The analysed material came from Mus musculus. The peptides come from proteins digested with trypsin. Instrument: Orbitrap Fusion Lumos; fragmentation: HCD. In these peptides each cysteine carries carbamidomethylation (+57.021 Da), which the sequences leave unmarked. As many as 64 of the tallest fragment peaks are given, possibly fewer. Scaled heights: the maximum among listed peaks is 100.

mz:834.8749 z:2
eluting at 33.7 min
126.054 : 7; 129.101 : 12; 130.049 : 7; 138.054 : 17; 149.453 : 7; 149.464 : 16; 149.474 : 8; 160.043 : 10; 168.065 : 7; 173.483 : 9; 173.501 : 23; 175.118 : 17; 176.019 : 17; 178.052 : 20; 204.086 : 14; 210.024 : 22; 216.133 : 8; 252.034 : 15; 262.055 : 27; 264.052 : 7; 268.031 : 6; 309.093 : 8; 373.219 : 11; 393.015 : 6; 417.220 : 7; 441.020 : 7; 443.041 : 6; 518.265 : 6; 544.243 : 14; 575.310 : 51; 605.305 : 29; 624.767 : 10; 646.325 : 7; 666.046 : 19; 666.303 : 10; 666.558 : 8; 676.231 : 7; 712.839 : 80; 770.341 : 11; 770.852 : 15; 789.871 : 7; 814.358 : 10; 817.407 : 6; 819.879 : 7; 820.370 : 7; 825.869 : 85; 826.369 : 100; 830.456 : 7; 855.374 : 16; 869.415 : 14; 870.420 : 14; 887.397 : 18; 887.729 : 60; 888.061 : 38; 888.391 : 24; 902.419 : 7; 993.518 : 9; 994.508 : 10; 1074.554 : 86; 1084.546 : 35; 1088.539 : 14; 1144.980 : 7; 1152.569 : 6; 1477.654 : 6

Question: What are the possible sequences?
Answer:
  EDCDRYALQSQQR [99%]

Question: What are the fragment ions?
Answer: 175.118 is y1 | 518.265 is y4 | 646.325 is y5 | 830.456 is y7 | 993.518 is y8 | 575.310 is y9(2+) | 712.839 is y11(2+) | 770.341 is y12(2+) | 676.231 is b5 | 825.869 is precursor-H2O(2+) | 826.369 is precursor-NH3(2+)

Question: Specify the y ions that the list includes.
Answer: y1, y4, y5, y7, y8, y9, y11 and y12.

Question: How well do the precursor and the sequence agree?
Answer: The error is +1.8 ppm relative to the theoretical m/z of 834.8734.

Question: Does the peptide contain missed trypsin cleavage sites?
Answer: Yes, 1; the enzyme did not cut after R5.

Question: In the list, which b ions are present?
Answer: b5.